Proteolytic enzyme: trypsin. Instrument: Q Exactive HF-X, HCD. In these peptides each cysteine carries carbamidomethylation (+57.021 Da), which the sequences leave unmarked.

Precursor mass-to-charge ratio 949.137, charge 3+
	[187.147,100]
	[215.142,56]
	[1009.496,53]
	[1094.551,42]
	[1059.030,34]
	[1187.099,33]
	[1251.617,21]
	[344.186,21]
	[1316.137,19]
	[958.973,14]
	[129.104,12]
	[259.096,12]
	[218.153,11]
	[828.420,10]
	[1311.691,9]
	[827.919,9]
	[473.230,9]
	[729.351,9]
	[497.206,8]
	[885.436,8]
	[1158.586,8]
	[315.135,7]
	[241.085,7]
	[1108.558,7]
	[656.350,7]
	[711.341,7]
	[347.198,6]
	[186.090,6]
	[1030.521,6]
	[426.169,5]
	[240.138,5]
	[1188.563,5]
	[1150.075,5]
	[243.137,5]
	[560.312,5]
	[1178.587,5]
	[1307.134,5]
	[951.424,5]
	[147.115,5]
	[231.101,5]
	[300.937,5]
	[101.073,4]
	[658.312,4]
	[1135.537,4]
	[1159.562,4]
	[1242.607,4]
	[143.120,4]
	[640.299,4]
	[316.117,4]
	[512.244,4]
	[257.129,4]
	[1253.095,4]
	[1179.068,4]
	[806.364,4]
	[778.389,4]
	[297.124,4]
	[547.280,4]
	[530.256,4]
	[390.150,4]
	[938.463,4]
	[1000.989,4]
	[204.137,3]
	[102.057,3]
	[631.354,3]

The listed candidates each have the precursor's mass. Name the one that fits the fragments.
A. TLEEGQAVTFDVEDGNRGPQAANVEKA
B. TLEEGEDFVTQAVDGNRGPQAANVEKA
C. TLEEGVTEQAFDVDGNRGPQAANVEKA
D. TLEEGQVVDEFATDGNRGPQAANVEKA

It is A, TLEEGQAVTFDVEDGNRGPQAANVEKA.

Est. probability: 0.99
Labelled peaks: 187.147: a2, 215.142: b2, 1009.496: y19++, 1094.551: y21++, 1059.030: y20++, 1187.099: y23++, 1251.617: y24++, 344.186: b3, 1316.137: y25++, 958.973: y18++, 259.096: int EE, 218.153: y2, 828.420: b8, 1311.691: y13, 827.919: y16++, 473.230: b4, 729.351: b7, 885.436: y17++, 1158.586: y22++, 315.135: int EGQ, 241.085: int EE-H2O, 656.350: y13++, 711.341: b7-H2O, 347.198: y3, 186.090: int GQ, 1150.075: y22-NH3++, 243.137: int LE, 560.312: y5, 1178.587: y23-NH3++, 1307.134: y25-H2O++, 231.101: int EE-CO, 101.073: immonium Q, 658.312: b6, 1242.607: y24-H2O++, 640.299: b6-H2O, 316.117: int EEG, 512.244: b5-H2O, 257.129: int GQA, 778.389: y15++, 297.124: int EGQ-H2O, 530.256: b5, 1000.989: y19-NH3++, 102.057: immonium E, 631.354: y6